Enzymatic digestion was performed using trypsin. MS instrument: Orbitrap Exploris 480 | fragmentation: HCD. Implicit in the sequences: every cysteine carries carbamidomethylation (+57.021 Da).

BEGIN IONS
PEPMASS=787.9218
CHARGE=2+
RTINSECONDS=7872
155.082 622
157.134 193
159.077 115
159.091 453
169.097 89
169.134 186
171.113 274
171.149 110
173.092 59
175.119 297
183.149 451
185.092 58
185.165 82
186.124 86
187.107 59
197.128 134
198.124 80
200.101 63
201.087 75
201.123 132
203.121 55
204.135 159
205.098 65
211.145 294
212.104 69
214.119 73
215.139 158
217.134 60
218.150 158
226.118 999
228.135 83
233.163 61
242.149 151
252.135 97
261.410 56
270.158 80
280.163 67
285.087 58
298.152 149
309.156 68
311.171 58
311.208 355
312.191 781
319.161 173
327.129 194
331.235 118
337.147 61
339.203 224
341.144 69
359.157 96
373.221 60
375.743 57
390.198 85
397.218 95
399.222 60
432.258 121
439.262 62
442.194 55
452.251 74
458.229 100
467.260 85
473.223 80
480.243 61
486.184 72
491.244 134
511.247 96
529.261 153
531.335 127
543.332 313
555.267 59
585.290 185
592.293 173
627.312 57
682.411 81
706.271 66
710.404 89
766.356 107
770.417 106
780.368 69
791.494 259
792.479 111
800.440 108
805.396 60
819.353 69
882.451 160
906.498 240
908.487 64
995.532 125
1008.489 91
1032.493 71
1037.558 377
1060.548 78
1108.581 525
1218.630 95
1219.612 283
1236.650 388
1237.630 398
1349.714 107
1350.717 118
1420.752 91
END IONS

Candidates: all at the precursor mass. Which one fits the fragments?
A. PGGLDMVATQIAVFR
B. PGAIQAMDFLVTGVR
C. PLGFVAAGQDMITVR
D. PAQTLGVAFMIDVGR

Pick B, PGAIQAMDFLVTGVR. Compare the matched b and y ions: 4 for A, 13 for B, 2 for C and 2 for D.

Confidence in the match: confident
Peaks accounted for:
155.082: b(2)+
175.119: y(1)+
198.124: a(3)+
226.118: b(3)+
242.149: int(GAI)
311.208: a(4)+
339.203: b(4)+
432.258: y(4)+
467.260: b(5)+
531.335: y(5)+
766.356: b(8)-H2O+
906.498: y(8)+
1037.558: y(9)+
1108.581: y(10)+
1218.630: y(11)-H2O+
1219.612: y(11)-NH3+
1236.650: y(11)+
1349.714: y(12)+
1350.717: y(12)+ iso1
1420.752: y(13)+